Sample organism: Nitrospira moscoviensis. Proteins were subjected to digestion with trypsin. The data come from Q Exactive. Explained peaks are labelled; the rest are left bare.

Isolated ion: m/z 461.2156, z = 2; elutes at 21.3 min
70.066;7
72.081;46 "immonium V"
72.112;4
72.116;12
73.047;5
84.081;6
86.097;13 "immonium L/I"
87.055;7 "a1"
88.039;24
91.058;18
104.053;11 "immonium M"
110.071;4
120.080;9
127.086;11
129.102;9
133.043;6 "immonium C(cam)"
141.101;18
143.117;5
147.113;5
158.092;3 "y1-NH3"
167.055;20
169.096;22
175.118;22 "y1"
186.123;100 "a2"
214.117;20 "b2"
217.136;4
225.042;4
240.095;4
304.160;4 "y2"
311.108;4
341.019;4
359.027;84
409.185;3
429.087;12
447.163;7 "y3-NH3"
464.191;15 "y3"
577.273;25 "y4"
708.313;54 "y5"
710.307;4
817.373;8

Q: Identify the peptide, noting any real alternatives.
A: NVMLC[Carbamidomethyl]ER
Probability: 99%

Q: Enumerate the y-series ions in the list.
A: y1, y2, y3, y4 and y5.

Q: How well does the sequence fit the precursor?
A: The deviation from the calculated m/z of 461.2177 is -4.5 ppm.

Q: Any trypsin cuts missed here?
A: No site was missed.